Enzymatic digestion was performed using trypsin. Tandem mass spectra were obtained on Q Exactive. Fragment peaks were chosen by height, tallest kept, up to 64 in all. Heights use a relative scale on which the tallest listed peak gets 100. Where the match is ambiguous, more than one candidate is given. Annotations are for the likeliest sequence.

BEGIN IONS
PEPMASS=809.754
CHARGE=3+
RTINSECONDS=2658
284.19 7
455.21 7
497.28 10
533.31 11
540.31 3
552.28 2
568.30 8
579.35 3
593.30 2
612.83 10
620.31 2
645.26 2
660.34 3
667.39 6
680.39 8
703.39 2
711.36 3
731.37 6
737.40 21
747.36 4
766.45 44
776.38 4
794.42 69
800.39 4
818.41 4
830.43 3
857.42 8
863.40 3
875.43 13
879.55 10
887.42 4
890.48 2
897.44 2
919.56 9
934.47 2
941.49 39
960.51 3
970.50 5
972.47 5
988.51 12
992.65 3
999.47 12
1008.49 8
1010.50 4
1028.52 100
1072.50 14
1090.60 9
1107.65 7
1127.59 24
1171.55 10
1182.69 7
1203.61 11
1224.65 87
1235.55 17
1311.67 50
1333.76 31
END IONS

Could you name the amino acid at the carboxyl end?
R, that is, arginine.

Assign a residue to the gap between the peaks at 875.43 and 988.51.
The gap equals 113.08 and corresponds to leucine or isoleucine (L/I), which has a residue mass of 113.08.

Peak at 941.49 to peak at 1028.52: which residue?
For a gap of 87.03, the match is serine (S), with residue mass 87.03.

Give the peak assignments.
533.31 y5, 680.39 y6 +F, 737.40 y7 +G, 794.42 y8 +G, 941.49 y9 +F, 1028.52 y10 +S, 1127.59 y11 +V, 1224.65 y12 +P, 612.83 y12++, 1311.67 y13 +S, 660.34 b6, 731.37 b7 +A, 818.41 b8 +S, 875.43 b9 +G, 988.51 b10 +I, 1203.61 b12 +QS, 1010.50 y10-H2O, 711.36 y14-H2O++, 800.39 b8-H2O, 857.42 b9-H2O, 970.50 b10-H2O

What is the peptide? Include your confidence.
VLQFGDASGIQSPVSFGGFGSLTR, 0.99

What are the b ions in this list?
b6, b7, b8, b9, b10 and b12.

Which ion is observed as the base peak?
m/z 1028.52: y10, the last 10 residues (SFGGFGSLTR), charge 1+.